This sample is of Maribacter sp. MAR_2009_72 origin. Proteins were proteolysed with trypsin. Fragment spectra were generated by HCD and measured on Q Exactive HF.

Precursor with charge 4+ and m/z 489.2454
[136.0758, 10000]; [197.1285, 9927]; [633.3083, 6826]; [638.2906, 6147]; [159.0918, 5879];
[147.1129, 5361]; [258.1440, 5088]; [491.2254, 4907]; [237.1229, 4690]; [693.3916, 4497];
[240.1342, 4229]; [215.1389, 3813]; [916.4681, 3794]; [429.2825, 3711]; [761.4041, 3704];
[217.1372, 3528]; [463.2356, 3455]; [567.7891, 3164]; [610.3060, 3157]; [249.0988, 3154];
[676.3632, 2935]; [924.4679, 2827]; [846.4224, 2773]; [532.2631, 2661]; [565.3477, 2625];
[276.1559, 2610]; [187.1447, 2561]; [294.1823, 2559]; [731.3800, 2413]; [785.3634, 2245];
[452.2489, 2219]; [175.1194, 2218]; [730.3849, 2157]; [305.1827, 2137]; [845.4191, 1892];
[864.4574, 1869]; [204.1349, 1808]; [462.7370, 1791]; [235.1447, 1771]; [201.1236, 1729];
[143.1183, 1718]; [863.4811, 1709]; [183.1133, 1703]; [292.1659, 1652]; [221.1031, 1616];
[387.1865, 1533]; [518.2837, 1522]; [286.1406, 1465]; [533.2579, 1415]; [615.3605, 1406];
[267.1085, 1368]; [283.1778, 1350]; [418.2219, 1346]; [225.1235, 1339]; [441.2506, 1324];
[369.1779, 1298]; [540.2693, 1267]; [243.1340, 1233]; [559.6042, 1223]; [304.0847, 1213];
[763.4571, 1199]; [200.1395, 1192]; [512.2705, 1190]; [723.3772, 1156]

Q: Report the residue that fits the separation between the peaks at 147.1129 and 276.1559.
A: The residue matching the gap of 129.0430 is glutamate (E), residue mass 129.0426.

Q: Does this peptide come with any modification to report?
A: None to report.

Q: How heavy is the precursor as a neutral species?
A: 1952.952 Da, from (m/z − 1.00728) × 4.

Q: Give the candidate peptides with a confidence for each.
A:
1) EIEHFFQVYKDLEEK | high

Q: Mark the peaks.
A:
mz,ion
136.0758,immonium Y
633.3083,y5
638.2906,b5-H2O
147.1129,y1
258.1440,y2-H2O
491.2254,b4-H2O
215.1389,a2
761.4041,y6
567.7891,y9-NH3++
924.4679,y7
276.1559,y2
785.3634,b6-H2O
462.7370,y7++
387.1865,y3-H2O
518.2837,y4
225.1235,b2-H2O
243.1340,b2
512.2705,y8++

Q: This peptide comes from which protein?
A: Inorganic pyrophosphatase (ppa, A0A1H4JLU2, Maribacter dokdonensis), residues 124 to 138 (not unique: other genes encoding it, 1).